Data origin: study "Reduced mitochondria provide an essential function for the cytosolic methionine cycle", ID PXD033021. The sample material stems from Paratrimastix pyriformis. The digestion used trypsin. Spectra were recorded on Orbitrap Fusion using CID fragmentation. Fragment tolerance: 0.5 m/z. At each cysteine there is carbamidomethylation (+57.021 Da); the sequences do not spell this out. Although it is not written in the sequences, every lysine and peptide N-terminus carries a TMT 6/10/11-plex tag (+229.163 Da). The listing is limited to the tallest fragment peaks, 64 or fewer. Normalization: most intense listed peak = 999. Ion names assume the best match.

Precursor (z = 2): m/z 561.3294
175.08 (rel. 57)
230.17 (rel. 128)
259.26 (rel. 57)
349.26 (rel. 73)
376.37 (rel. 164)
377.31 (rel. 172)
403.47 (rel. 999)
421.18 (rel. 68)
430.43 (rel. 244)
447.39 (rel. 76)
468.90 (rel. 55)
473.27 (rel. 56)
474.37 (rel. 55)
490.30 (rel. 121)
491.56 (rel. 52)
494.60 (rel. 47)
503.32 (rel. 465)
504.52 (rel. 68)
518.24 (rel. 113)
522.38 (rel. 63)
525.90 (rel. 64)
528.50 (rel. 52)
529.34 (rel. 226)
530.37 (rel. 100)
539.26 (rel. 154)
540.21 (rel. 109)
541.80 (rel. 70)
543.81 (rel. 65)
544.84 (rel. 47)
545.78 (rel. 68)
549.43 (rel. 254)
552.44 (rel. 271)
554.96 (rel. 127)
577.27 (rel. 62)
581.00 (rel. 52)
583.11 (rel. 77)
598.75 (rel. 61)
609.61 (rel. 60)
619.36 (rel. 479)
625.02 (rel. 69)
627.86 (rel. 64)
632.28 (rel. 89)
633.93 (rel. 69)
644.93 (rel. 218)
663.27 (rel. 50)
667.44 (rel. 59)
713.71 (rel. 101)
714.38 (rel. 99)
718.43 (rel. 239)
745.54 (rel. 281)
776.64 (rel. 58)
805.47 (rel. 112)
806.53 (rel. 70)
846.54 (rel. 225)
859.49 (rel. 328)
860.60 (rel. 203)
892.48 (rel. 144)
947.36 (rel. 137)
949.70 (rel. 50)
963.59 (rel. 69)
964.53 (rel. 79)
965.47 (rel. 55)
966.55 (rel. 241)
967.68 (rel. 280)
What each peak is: 619.36 b3; 503.32 y4; 745.54 y6; 552.44 parent-H2O^2; 718.43 b4; 846.54 b5; 377.31 b1; 490.30 b2; 632.28 y5; 349.26 a1; 504.52 y4 isotope; 175.08 y1
Peptide matches:
  FIEVQTR, confident, 99%
Precursor mass error: -0.1 ppm
Backbone bonds with an ion: 6 of 6
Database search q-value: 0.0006
Protein: Phosphorylated CTD-interacting factor 1 (PAPYR_10961, A0ABQ8U7Q3)
Species: Paratrimastix pyriformis
Measured neutral mass: 1120.644 Da
Order taken from the database: none